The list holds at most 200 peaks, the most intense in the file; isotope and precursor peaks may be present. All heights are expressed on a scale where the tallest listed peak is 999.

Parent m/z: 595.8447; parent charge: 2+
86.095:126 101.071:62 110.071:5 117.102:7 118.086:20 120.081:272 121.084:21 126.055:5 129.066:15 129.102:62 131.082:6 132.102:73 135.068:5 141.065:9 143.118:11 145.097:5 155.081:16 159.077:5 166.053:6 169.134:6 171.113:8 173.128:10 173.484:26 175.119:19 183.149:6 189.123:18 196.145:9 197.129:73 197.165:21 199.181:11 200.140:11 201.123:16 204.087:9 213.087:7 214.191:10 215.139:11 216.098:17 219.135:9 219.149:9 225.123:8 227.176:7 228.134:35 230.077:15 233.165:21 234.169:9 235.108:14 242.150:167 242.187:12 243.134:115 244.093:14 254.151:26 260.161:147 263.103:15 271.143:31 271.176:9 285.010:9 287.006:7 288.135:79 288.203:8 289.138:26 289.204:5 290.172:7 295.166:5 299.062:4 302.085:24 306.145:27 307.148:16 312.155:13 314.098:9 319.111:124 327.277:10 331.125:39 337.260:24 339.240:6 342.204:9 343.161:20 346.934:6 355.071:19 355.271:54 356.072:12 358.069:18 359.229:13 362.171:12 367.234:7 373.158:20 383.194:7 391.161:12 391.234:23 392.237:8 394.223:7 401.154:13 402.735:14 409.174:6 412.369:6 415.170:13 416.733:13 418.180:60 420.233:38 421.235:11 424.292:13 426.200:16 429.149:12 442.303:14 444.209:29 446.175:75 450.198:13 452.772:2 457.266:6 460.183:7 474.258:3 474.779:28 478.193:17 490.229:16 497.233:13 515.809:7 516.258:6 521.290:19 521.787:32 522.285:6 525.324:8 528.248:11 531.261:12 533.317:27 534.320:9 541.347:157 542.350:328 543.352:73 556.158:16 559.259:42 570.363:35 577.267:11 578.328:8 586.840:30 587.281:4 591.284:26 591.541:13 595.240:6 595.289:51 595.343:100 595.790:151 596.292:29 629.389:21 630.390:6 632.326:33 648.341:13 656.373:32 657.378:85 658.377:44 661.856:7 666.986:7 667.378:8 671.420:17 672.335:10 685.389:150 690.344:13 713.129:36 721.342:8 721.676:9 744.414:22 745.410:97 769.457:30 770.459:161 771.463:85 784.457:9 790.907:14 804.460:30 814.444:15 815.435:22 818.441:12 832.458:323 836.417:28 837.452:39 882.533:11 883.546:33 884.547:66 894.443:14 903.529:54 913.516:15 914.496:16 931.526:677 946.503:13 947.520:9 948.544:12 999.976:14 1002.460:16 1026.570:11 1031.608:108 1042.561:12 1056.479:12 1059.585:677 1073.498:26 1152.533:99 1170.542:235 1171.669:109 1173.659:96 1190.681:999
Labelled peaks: y1 +I = 132.102 | y2 +Q = 260.161 | y3 +V = 359.229 | y7 = 836.417 | b2 +KL = 242.187 | b3 +L = 355.271 | b4 +S = 442.303 | b5 +Q = 570.363 | b6 +D = 685.389 | b7 +F = 832.458 | b7^2+ = 416.733 | b8 +V = 931.526 | b9 +Q = 1059.585 | y2-H2O = 242.150 | y2-NH3 = 243.134 | y3-NH3 = 342.204 | b3-H2O = 337.260 | b4-H2O = 424.292 | b6-H2O = 667.378 | b7-H2O = 814.444 | b7-NH3 = 815.435 | b8-H2O = 913.516 | b8-NH3 = 914.496 | b8-H2O^2+ = 457.266 | b9-NH3 = 1042.561 | b9-H2O^2+ = 521.290 | b9-NH3^2+ = 521.787 | a2 = 214.191 | a3 = 327.277 | a7 = 804.460 | a8 = 903.529 | precursor-H2O^2+ = 586.840 | precursor = 1190.681 | internal-SQD = 331.125 | internal-DFV = 362.171 | internal-QDF = 391.161 | internal-LSQD = 444.209 | internal-SQDF = 478.193 | internal-QDFV = 490.229 | Imm-L/I = 86.095 | Imm-Q = 101.071 | Imm-F = 120.081 | Imm-F 13C = 121.084 | b9-NH3^2+ 13C = 522.285
Sequences that fit:
#1 KLLSQDFVQI (confident, 99%)
Modified residues: none | Molecular formula: C55H91N13O16 | Monoisotopic mass: 1189.6707 Da | Error: +3.5 ppm | Matched intensity: 51% | Backbone bonds with an ion: 8 of 9 | Species: Homo sapiens | Neutral mass: 1189.675 Da

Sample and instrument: The sample is from Homo sapiens. Conditions of this sample: run type: fraction series; strain: SK-N-MC expressing HLA-A*02:01; material: cells; health: Ewing sarcoma; treatment: untreated; extract: HLA class I peptides (bb7.2 immunoprecipitation); fraction: 8. Digestion: none; peptides measured without protease treatment. Source instrument: Orbitrap Fusion.